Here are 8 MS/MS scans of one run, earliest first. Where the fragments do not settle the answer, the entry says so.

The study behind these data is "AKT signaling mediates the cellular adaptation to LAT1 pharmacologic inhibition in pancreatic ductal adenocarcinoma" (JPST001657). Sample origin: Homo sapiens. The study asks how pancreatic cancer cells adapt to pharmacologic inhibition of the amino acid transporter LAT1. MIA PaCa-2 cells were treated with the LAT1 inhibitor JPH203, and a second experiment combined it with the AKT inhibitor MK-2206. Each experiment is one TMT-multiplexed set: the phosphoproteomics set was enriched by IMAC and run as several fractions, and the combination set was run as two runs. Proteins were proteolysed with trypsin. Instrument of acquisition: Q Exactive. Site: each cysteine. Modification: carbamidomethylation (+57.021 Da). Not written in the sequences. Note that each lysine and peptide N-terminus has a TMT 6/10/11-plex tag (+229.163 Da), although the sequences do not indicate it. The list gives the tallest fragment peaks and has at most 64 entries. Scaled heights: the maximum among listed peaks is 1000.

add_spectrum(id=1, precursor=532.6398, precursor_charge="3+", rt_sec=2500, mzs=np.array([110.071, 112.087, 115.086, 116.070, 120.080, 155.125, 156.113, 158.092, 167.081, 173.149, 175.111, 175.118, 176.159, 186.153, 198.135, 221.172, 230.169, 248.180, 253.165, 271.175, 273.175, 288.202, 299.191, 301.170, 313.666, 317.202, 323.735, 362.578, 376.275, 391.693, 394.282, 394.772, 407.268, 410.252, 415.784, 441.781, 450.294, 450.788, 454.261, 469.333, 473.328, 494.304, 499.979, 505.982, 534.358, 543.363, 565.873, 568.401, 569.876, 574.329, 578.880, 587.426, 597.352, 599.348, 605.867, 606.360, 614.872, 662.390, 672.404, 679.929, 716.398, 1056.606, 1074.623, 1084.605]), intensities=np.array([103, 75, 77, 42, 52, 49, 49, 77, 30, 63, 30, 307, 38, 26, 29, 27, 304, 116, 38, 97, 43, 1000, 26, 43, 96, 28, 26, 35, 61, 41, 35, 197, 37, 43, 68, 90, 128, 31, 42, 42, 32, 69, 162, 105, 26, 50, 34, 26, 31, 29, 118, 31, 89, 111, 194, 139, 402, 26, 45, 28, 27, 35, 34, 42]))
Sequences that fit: {"KSRS[+79.9663]PVDLR": "confident, 98%"}
Interpreted peaks: 112.087: immonium R-17, 158.092: y1-17, 175.118: y1, 230.169: whole tag, 271.175: y2-17, 288.202: y2, 407.268: b3-17^2+, 415.784: b3^2+, 450.294: b4-98^2+, 499.979: prec-98^3+, 587.426: b1, 599.348: y5, 605.867: b7-98^2+

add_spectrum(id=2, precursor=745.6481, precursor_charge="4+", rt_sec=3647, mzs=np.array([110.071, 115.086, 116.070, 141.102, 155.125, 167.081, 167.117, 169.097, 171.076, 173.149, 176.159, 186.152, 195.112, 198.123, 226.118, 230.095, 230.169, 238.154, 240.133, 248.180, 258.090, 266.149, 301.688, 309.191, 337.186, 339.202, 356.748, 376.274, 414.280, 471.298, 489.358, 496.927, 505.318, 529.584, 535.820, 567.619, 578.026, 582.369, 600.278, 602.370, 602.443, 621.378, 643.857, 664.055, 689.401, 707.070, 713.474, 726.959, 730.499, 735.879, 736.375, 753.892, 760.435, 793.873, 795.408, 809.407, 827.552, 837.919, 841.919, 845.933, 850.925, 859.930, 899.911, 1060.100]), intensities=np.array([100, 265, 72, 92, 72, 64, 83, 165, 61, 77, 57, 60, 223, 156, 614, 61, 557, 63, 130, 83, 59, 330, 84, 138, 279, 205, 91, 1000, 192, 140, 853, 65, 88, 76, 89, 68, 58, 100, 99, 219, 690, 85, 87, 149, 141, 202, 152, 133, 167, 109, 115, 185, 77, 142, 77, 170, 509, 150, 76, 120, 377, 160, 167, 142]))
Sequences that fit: {"KRES[+79.9663]ESESDETPPAAPQLIK": "confident, 98%"}
Interpreted peaks: 141.102: int. PA-28, 167.117: int. PP-28, 169.097: int. PA, 195.112: int. PP, 198.123: int. PQ-28, 226.118: int. PQ, 230.169: whole tag, 240.133: int. PAA, 266.149: int. PPA, 337.186: int. PPAA, 339.202: int. PQL, 376.274: y1, 414.280: y5^2+, 471.298: b4-98^2+, 489.358: y2, 529.584: b9^3+, 535.820: b5-98^2+, 582.369: y9^2+, 602.443: y3, 643.857: b7-98^2+, 713.474: y4-17, 730.499: y4, 793.873: b9^2+, 809.407: b10-98^2+, 827.552: y5, 859.930: b11-98^2+, 899.911: b11-18^2+

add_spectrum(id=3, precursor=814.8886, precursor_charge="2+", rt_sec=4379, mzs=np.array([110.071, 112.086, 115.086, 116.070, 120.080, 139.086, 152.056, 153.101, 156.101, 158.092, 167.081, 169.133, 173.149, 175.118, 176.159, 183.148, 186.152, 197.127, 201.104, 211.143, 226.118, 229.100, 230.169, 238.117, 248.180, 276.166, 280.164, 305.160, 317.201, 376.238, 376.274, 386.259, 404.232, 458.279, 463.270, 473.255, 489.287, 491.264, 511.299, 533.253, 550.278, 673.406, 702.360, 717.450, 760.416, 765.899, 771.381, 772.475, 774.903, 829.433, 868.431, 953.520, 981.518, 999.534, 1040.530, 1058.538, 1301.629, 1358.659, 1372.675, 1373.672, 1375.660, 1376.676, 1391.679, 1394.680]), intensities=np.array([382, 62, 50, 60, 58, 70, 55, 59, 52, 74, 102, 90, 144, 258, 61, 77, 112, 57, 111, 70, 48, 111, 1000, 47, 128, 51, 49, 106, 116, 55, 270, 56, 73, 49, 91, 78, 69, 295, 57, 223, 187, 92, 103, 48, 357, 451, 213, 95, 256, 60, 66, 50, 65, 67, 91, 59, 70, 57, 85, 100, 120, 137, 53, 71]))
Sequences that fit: {"SSSPNS[+79.9663]PLPMFR": "confident, 99%"}
Interpreted peaks: 112.086: immonium R-17, 120.080: immonium F, 158.092: y1-17, 175.118: y1, 230.169: whole tag, 305.160: y2-17, 317.201: b1, 376.238: a2, 404.232: b2, 463.270: a3, 473.255: b3-18, 491.264: b3, 533.253: y4-17, 550.278: y4, 702.360: b5, 760.416: y6, 765.899: prec-98^2+, 771.381: b6-98, 829.433: y7-98, 868.431: b7-98, 981.518: b8-98, 1040.530: y9-98

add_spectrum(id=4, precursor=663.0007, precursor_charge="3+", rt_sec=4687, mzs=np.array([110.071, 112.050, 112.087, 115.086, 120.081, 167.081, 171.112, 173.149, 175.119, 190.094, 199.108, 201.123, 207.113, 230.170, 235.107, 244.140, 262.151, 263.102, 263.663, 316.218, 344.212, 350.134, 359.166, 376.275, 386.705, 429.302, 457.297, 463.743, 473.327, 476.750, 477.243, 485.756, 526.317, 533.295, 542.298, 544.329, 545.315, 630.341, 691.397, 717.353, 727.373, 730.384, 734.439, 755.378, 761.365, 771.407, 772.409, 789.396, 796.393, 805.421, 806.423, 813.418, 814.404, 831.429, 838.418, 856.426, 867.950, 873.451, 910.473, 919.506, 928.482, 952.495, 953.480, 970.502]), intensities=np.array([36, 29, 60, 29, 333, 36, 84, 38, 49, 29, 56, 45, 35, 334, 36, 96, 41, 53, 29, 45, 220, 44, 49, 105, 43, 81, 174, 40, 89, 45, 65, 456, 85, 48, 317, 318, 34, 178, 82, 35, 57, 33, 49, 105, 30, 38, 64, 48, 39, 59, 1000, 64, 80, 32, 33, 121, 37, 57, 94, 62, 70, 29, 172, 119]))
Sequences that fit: {"NLSFDIPTGSLRDS[+79.9663]R": "likely, 65%", "NLSFDIPTGS[+79.9663]LRDSR": "unlikely, 30%"}
Interpreted peaks (first sequence): 112.087: immonium R-17, 120.081: immonium F, 171.112: int. PT-28, 175.119: y1, 199.108: int. PT, 201.123: int. LS, 207.113: int. SF-28, 230.170: whole tag, 235.107: int. SF, 244.140: y2-98, 263.102: int. FD, 316.218: a1, 344.212: b1, 350.134: int. SFD, 359.166: y3-98, 386.705: y7-98^2+, 429.302: a2, 457.297: b2, 485.756: y9-98^2+, 526.317: b3-18, 542.298: y10-98^2+, 544.329: b3, 630.341: prec-98^3+, 691.397: b4, 772.409: y7-98, 789.396: b5-17, 806.423: b5, 873.451: y8-98, 919.506: b6, 970.502: y9-98

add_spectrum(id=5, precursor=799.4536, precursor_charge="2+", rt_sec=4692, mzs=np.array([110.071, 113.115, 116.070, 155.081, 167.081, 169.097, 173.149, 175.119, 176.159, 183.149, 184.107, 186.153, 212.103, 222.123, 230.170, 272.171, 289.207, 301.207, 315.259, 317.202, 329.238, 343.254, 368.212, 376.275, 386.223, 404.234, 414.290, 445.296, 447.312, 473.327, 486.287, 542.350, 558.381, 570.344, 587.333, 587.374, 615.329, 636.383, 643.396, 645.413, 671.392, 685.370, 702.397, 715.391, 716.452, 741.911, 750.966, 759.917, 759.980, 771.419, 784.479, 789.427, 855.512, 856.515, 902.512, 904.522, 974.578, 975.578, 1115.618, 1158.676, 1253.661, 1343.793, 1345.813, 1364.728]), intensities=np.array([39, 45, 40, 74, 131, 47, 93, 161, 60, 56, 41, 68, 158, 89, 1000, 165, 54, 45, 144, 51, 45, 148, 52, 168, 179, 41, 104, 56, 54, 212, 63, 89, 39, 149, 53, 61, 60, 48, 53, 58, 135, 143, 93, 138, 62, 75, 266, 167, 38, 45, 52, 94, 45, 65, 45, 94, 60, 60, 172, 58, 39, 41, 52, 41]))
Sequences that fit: {"IAQEIASLS[+79.9663]K": "probable, 90%", "IAQEIAS[+79.9663]LSK": "unlikely, 5%"}
Interpreted peaks (first sequence): 230.170: whole tag, 315.259: a1, 343.254: b1, 376.275: y1, 414.290: b2, 445.296: y2-98, 542.350: b3, 558.381: y3-98, 643.396: a4, 645.413: y4-98, 671.392: b4, 716.452: y5-98, 784.479: b5, 855.512: b6

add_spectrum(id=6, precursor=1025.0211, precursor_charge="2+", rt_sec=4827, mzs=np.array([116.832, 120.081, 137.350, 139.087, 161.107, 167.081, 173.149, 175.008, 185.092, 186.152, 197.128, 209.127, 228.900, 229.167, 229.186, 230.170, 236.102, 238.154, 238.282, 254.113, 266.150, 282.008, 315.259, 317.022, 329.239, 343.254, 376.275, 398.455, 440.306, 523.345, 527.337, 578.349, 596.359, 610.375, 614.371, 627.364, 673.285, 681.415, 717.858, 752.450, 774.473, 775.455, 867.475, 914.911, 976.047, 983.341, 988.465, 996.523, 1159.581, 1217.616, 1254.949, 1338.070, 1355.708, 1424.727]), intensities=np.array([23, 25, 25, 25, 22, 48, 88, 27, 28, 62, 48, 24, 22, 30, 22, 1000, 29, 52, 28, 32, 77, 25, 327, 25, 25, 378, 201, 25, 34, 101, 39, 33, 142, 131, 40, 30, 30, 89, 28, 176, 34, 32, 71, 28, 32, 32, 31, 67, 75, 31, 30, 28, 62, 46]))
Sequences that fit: {"LPSS[+79.9663]PVYEDAASFK": "confident, 99%"}
Interpreted peaks: 120.081: immonium F, 167.081: int. PS-18, 185.092: int. PS, 197.128: int. PV, 230.170: whole tag, 315.259: a1, 343.254: b1, 376.275: y1, 440.306: b2, 523.345: y2, 527.337: b3, 596.359: b4-98, 610.375: y3, 681.415: y4, 752.450: y5, 867.475: y6, 996.523: y7, 1159.581: y8, 1355.708: y10, 1424.727: y11-98

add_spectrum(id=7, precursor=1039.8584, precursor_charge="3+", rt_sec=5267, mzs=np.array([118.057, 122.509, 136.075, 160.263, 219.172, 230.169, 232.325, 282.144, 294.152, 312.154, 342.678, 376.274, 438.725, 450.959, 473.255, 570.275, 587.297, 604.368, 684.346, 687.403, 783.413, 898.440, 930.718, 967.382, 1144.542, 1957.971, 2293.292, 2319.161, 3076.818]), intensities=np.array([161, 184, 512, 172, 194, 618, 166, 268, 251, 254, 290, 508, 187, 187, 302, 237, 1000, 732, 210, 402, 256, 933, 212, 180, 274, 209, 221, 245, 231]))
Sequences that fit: {"NENPVDYTVQIPPSTTYAIT[+79.9663]PMK": "probable, 90%"}
Interpreted peaks: 136.075: immonium Y, 230.169: whole tag, 282.144: int. PPS, 312.154: int. PVD, 376.274: y1, 473.255: b2, 570.275: b3-17, 587.297: b3, 604.368: y3, 684.346: b4, 687.403: y4-98, 783.413: b5, 898.440: b6, 1144.542: b8-18

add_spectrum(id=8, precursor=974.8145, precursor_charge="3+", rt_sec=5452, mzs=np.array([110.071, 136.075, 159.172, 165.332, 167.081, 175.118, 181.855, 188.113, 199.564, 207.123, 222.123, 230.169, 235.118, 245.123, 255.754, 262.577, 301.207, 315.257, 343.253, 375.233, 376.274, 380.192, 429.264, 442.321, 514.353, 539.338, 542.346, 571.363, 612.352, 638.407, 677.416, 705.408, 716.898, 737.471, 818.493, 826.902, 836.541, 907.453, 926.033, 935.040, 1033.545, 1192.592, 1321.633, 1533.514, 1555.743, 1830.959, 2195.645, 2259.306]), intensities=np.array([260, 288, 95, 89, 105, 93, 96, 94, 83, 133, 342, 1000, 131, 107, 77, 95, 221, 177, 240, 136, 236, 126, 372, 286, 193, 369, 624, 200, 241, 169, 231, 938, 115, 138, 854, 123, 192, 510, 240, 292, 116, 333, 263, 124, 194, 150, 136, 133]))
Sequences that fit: {"AQLYLPSTS[+79.9663]PPHEGLDGFAQELSR": "likely, 65%", "AQLYLPS[+79.9663]TSPPHEGLDGFAQELSR": "unlikely, 20%", "AQLYLPST[+79.9663]SPPHEGLDGFAQELSR": "unlikely, 15%"}
Interpreted peaks (first sequence): 110.071: immonium H, 136.075: immonium Y, 175.118: y1, 207.123: int. PH-28, 230.169: whole tag, 235.118: int. PH, 245.123: y2-17, 301.207: b1, 375.233: y3, 429.264: b2, 514.353: a3, 542.346: b3, 677.416: a4, 705.408: b4, 818.493: b5, 826.902: y15^2+, 907.453: y8, 1192.592: y11, 1321.633: y12, 1555.743: y14